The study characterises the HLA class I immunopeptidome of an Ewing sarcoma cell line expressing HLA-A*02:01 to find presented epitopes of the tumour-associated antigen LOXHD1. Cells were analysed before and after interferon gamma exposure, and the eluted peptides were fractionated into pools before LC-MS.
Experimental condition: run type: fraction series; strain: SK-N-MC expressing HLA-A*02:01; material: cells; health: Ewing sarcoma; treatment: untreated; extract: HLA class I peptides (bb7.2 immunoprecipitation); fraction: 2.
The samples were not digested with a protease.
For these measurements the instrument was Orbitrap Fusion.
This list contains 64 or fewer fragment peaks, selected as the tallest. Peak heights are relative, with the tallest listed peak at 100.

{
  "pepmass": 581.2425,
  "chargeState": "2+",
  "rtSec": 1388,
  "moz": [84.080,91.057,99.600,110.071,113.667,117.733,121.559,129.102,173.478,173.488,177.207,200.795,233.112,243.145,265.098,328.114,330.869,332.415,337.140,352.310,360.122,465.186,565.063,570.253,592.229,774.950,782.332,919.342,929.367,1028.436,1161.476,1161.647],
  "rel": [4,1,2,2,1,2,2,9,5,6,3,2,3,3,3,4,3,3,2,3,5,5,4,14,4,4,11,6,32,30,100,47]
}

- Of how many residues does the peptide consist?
  Length: 10 residues.

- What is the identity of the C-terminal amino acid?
  It is aspartate (D).

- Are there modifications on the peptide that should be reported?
  Yes, it bears oxidation on M8.

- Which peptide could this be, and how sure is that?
  1. KNPDDPDM[Oxidation]VD	99%

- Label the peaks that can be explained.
  y2+ = 233.112 | y5+ = 592.229 | y8+ = 919.342 | b2+ = 243.145 | b5+ = 570.253 | b7+ = 782.332 | b8+ = 929.367 | b8++ = 465.186 | b9+ = 1028.436 | p+ = 1161.476 | int(PDD) = 328.114 | int(PDM[Oxidation]) = 360.122 | imm(K-NH3) = 84.080

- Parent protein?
  Filaggrin (FLG, P20930), residues 46 to 55.